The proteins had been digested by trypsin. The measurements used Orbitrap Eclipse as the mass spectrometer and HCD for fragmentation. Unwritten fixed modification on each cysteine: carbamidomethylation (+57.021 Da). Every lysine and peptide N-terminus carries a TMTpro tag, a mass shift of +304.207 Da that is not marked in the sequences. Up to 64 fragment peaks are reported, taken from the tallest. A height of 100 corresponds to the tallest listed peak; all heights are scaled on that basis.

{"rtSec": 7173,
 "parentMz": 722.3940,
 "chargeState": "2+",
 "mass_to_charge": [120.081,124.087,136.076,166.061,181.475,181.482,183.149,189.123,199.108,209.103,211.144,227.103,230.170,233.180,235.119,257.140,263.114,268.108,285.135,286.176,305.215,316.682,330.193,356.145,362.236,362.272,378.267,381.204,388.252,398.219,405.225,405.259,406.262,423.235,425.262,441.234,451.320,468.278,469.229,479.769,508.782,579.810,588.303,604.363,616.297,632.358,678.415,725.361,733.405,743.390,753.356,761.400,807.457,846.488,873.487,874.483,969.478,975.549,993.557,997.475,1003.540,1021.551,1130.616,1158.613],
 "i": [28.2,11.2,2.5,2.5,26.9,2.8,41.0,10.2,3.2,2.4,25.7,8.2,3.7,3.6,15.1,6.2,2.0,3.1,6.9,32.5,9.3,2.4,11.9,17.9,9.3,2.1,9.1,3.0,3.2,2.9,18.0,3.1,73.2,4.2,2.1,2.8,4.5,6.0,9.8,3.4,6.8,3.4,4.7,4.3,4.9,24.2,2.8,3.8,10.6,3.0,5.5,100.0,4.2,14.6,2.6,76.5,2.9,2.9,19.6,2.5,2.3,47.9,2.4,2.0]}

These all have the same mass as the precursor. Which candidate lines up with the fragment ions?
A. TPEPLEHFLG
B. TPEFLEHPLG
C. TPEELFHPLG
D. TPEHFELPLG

C
The number of matched b and y ions is 3 for A, 8 for B, 10 for C and 6 for D.

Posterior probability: 99%
Peak labels: immonium F at 120.081 | internal PL-CO at 183.149 | y2 at 189.123 | internal PE-CO at 199.108 | internal PL at 211.144 | internal PE at 227.103 | internal HP at 235.119 | internal FH-CO at 257.140 | internal FH at 285.135 | y3 at 286.176 | whole tag at 305.215 | internal PEE at 356.145 | a1 at 378.267 | internal LFH at 398.219 | y4-H2O at 405.225 | b1 at 406.262 | y4 at 423.235 | internal PEEL at 469.229 | b7++ at 579.810 | a3 at 604.363 | internal PEELF at 616.297 | b3 at 632.358 | a4 at 733.405 | b4-H2O at 743.390 | internal PEELFH at 753.356 | b4 at 761.400 | a5 at 846.488 | b5 at 874.483 | a6 at 993.557 | b6-H2O at 1003.540 | b6 at 1021.551 | a7 at 1130.616 | b7 at 1158.613